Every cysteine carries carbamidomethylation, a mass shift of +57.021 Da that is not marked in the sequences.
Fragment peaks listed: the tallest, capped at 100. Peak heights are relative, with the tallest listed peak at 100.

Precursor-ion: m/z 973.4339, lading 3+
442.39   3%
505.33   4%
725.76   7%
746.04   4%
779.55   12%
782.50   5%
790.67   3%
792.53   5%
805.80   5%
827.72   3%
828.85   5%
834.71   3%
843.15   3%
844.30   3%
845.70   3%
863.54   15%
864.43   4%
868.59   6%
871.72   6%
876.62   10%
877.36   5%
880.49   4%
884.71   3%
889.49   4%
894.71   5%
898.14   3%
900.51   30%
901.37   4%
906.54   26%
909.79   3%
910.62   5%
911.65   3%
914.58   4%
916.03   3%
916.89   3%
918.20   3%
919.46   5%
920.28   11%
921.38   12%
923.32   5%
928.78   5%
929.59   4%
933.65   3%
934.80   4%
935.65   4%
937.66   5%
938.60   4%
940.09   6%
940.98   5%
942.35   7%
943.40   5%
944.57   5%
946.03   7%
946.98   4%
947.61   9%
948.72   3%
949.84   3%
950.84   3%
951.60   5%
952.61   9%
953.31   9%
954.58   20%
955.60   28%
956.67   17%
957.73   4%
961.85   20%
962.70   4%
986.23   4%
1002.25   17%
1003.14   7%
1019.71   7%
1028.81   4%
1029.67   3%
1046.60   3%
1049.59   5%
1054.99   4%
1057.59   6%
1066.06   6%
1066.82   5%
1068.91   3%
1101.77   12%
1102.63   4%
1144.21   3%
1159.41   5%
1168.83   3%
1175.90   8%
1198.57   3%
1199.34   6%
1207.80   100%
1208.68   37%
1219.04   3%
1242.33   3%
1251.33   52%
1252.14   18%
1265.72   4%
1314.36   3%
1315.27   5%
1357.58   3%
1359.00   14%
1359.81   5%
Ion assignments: {"792.53": "y8", "863.54": "y9", "1049.59": "y11", "1265.72": "y13", "1002.25": "y20++", "1101.77": "y22++", "1207.80": "y24++", "1251.33": "y25++", "1359.00": "y27++", "505.33": "b5", "864.43": "y9 M+1"}
Proposed peptide: TTSQSPDAQASCGHPQTDSVAGPAM[+15.9949]ATTK - confident
Theoretical neutral mass: 2917.2818 Da
Mass error: -0.7 ppm
Matched intensity: 29%
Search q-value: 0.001
From protein: Diacylglycerol kinase eta (Dgkh, D3YXJ0)
Protein positions: 673-701
Protein's organism: Mus musculus
Precursor neutral mass: 2917.280 Da
Order not fixed by the main ion series: S3-Q4, P6-D7, A8-Q9, A10-Q16, T17-D18, S19-V20, G22-K29

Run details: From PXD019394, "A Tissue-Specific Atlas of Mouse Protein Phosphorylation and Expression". The biological material was derived from Mus musculus. Digestion: trypsin. Peptides were fragmented with CID and the spectra were recorded on LTQ Orbitrap. Fragment masses are of low resolution, good to about 0.5 m/z.